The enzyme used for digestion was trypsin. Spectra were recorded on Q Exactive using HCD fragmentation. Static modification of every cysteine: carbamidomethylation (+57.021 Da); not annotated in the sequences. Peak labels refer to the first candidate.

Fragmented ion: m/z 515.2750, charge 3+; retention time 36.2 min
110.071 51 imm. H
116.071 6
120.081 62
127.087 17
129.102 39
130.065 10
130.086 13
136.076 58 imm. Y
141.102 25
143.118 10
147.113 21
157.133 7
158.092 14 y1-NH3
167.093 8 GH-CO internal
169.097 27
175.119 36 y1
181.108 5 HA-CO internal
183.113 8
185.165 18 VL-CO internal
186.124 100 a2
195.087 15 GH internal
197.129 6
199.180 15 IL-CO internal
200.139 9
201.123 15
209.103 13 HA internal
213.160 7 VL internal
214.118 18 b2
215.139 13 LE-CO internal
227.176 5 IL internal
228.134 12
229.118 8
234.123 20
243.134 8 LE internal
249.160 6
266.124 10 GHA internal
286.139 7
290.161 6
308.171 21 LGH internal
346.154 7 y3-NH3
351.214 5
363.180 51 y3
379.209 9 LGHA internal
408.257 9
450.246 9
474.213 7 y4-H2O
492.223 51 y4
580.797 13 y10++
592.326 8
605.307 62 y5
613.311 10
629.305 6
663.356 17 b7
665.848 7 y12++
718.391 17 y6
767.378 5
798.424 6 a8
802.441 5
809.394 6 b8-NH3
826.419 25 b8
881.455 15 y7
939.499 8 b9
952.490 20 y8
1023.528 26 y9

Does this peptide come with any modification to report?
No, none.

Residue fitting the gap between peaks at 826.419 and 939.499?
Taking the difference yields 113.080, in agreement with leucine or isoleucine (L/I), residue mass 113.084.

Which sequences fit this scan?
NVLGHAAYILEGMR, 99%